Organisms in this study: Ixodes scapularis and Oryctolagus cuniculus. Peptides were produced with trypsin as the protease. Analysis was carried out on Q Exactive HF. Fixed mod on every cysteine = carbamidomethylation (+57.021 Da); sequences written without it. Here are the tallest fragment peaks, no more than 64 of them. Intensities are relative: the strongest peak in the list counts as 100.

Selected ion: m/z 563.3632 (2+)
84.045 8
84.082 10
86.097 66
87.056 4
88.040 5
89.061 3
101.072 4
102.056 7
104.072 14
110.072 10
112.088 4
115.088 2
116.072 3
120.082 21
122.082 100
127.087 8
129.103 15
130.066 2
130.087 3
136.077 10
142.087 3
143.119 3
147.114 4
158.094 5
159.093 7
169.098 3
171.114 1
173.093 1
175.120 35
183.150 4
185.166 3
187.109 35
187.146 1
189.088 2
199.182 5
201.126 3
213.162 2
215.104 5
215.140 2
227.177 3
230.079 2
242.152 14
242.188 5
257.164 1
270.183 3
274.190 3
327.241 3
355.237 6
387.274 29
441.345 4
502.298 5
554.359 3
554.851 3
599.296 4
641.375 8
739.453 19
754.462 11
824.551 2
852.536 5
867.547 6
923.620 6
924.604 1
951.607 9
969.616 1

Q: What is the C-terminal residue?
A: Arginine, R.

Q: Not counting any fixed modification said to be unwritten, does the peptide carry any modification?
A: No reportable modification.

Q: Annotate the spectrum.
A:
86.097	imm L/I
88.040	imm D
101.072	a2
112.088	imm R-17
158.094	y1-17
175.120	y1
242.152	b3
257.164	y2-17
274.190	y2
327.241	a4
355.237	b4
387.274	y3
502.298	y4
554.359	p-18^2
554.851	p-17^2
641.375	y5-17
739.453	b7
754.462	y6-17
852.536	b8
867.547	y7-17
951.607	b9

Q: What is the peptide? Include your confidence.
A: AGLLIRDIVR (high, 99%)

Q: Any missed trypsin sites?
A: n = 1; after R6.

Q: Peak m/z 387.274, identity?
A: m/z 387.274 is due to y3, that is, the last 3 residues (IVR), charge 1+.